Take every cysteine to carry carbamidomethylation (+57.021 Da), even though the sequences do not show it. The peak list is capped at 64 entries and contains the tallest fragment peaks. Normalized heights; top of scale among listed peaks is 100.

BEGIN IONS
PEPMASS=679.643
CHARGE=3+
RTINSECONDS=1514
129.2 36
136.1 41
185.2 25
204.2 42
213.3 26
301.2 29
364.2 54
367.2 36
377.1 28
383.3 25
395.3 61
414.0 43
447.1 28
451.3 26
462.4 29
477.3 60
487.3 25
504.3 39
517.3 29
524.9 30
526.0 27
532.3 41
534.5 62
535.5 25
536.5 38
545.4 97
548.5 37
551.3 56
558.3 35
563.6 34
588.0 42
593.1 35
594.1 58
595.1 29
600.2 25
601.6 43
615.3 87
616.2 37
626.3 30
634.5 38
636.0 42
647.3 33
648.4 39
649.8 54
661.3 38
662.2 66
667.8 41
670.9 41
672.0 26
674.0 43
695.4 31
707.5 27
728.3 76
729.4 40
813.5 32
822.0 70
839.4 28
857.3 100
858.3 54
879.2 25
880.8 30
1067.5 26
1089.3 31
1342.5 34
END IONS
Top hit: unknown
Neutral mass: 2035.907 Da

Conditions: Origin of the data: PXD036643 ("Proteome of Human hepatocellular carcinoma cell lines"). Organism of origin: Homo sapiens. For digestion, trypsin was used. Fragment spectra were generated by HCD and measured on Q Exactive HF. MS2 resolution: low (0.5 m/z tolerance).